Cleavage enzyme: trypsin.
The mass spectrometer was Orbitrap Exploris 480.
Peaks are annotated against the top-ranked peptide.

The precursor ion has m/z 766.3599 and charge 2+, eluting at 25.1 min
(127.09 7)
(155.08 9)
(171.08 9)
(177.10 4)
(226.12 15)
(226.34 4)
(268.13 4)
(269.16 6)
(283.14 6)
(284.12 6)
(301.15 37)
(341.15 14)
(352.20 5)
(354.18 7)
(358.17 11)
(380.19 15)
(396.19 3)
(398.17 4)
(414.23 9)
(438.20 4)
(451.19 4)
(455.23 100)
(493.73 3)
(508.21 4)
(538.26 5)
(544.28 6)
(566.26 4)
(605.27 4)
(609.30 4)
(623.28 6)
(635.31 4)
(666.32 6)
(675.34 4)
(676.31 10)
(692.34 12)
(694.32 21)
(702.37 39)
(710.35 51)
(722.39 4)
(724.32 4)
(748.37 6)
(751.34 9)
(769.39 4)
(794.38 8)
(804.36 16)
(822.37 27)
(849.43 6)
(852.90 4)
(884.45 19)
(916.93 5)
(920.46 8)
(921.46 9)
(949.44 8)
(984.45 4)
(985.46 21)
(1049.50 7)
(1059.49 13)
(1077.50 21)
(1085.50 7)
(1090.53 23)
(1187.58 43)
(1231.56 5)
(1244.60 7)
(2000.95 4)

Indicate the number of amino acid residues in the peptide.
It has 19 residues.

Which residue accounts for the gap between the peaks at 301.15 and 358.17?
The observed gap, 57.02, agrees with the residue mass of glycine (G), 57.02.

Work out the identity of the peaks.
301.15: y3+
358.17: y4+
455.23: y5+
710.35: y8+
226.12: b3+
283.14: b4+
354.18: b5+
623.28: b8+
694.32: b9+
751.34: b10+
822.37: b11+
1077.50: b14+
1231.56: b16+
284.12: y3-NH3+
341.15: y4-NH3+
438.20: y5-NH3+
538.26: y6-H2O+
692.34: y8-H2O+
451.19: b6-H2O+
508.21: b7-H2O+
605.27: b8-H2O+
676.31: b9-H2O+
804.36: b11-H2O+
1059.49: b14-H2O+
666.32: a9+
794.38: a11+
1049.50: a14+
127.09: PG-CO internal
155.08: PG internal
380.19: PGPQ internal
398.17: PGADG internal

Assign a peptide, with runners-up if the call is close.
GAPGADGPAGAPGTPGPQG 99%